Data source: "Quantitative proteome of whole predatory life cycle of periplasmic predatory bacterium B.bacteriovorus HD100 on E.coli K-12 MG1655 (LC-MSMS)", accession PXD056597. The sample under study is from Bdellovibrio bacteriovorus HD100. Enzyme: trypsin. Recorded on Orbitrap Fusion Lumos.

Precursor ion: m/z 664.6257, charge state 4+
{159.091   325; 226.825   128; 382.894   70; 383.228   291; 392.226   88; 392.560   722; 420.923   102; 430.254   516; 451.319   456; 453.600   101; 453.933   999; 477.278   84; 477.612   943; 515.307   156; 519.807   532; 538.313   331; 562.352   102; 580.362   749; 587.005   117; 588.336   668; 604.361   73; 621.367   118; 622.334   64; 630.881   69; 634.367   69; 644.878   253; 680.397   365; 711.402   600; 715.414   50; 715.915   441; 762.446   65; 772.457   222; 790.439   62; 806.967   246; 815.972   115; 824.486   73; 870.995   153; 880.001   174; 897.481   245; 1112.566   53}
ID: (+304.21)-GEK(+304.21)DHLAALSQWMEK(+304.21)
Chance of being right: 99%
Next best: -
Modified residues: a TMTpro tag on the N-terminus, a TMTpro tag on K3 and a TMTpro tag on K15; Mass error: +2.4 ppm; Intensity explained: 83%; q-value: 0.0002; Species: Bdellovibrio bacteriovorus; Stretches of unproven order: G1-D4
Fragment ions:
{159.091   325 immonium W; 226.825   128 ?; 382.894   70 ?; 383.228   291 ?; 392.226   88 ?; 392.560   722 b5^3+; 420.923   102 ?; 430.254   516 b6^3+; 451.319   456 y1; 453.600   101 ?; 453.933   999 b7^3+; 477.278   84 ?; 477.612   943 b8^3+; 515.307   156 b9^3+; 519.807   532 b4^2+; 538.313   331 ?; 562.352   102 y2-18; 580.362   749 y2; 587.005   117 b11^3+; 588.336   668 b5^2+; 604.361   73 ?; 621.367   118 ?; 622.334   64 ?; 630.881   69 ?; 634.367   69 ?; 644.878   253 b6^2+; 680.397   365 b7^2+; 711.402   600 y3; 715.414   50 ?; 715.915   441 b8^2+; 762.446   65 ?; 772.457   222 b9^2+; 790.439   62 ?; 806.967   246 b10-18^2+; 815.972   115 b10^2+; 824.486   73 ?; 870.995   153 b11-18^2+; 880.001   174 b11^2+; 897.481   245 y4; 1112.566   53 y6}